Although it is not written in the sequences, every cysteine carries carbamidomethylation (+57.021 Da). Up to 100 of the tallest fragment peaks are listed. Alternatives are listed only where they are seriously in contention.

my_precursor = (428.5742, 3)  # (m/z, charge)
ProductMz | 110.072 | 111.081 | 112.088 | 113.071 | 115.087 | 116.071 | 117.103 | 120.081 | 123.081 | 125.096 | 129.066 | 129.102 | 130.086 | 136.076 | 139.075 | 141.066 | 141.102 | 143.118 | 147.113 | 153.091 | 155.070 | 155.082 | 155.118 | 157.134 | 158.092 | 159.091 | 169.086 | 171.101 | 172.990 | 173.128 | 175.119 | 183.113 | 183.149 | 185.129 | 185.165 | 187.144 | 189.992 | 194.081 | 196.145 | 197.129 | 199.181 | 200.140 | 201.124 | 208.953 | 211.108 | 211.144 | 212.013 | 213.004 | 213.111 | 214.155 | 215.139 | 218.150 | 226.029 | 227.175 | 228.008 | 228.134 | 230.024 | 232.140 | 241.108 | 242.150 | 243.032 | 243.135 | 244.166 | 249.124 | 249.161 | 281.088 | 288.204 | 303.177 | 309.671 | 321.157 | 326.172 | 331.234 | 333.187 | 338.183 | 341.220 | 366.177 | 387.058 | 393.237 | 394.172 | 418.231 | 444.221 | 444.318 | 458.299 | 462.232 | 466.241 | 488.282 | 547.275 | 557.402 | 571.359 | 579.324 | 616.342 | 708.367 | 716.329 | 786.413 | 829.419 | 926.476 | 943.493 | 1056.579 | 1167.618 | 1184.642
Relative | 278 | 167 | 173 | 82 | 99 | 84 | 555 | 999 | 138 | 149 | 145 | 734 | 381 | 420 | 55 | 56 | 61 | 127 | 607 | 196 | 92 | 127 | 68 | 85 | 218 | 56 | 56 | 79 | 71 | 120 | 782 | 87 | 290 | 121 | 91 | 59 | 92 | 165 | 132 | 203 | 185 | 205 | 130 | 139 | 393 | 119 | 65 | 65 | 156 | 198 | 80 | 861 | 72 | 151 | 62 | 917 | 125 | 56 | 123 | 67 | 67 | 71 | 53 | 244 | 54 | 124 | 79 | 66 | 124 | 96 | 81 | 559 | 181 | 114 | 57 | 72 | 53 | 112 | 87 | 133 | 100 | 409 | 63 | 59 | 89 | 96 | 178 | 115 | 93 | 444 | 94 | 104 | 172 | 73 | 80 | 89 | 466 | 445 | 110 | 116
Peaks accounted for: [(112.088, "Imm-R-NH3"), (158.092, "y1-NH3"), (175.119, "y1"), (200.140, "a2"), (211.108, "b2-NH3"), (228.134, "b2"), (232.140, "y2"), (309.671, "y5^2"), (326.172, "internal-PID"), (333.187, "y3"), (341.220, "b3"), (444.221, "y4-H2O"), (462.232, "y4"), (716.329, "y6-NH3"), (829.419, "y7-NH3"), (926.476, "y8-NH3"), (943.493, "y8"), (1056.579, "y9"), (1167.618, "y10-NH3"), (1184.642, "y10")]
Ranking:
#1 VQLPIDRETGR | 99%
Mods: none
Formula: C54H94N18O18
Bond coverage: 8 of 10
Observed mass: 1282.701 Da
Order not shown by the fragments: P4-D6

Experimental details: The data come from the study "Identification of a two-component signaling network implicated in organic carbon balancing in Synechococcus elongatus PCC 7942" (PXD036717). Species sampled: Synechococcus elongatus PCC 7942 = FACHB-805. Sample details: strain: PCC 7942; material: cells; genotype: sucrose export strain (CscB-SPS); extract: streptavidin-enriched biotinylated proteins; comparison: RpaA-APEX2 bait versus parent strain without fusion. The protease here was trypsin. The spectra were recorded on Q Exactive. Multiply charged fragments may be listed at their singly charged m/z, since the data were charge-deconvoluted.